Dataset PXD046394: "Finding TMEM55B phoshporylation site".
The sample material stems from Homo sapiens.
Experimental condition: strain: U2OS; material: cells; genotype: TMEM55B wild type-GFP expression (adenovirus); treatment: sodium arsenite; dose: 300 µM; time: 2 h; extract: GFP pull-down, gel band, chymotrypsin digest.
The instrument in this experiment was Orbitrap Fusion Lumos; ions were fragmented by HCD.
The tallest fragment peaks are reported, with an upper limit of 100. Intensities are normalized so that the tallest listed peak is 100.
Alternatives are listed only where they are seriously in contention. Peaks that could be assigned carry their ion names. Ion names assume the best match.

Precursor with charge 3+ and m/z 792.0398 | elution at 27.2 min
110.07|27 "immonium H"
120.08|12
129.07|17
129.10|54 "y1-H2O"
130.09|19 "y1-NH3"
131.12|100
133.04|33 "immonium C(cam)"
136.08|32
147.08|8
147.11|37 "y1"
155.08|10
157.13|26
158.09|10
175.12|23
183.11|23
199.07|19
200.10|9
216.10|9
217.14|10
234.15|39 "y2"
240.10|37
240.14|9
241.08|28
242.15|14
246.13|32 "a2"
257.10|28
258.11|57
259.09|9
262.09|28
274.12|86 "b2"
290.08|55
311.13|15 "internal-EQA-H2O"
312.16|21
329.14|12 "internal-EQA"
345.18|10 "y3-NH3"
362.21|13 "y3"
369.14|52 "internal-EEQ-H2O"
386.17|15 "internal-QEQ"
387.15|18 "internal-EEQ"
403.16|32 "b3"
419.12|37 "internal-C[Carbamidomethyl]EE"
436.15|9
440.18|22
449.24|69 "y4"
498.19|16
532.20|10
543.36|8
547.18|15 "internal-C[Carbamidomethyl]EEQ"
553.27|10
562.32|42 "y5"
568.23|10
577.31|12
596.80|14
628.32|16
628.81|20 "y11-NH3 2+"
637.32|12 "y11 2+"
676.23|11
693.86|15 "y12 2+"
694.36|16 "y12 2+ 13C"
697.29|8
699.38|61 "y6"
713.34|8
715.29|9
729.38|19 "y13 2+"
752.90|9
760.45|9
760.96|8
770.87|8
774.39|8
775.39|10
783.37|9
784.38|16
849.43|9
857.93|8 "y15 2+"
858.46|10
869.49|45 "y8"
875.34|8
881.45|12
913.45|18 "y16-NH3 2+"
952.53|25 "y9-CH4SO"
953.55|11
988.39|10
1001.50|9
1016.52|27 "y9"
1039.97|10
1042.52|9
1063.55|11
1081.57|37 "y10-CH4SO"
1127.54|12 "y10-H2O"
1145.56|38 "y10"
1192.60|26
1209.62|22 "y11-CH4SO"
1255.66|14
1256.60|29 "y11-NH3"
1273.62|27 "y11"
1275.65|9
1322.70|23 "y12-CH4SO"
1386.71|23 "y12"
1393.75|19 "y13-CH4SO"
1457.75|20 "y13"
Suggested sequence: IC[Carbamidomethyl]EEQEQALQEM[Oxidation]GLHLSQSK
Est. probability: 99%
Competing matches: none
Modifications: carbamidomethylation on C2 and oxidation on M12
Elemental formula: C97H160N28O37S2
Monoisotopic mass: 2373.0941 Da
Bonds covered: 15 of 19
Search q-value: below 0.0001
Protein: RUN and FYVE domain-containing protein 1 (RUFY1, Q96T51)
Residues: 602-621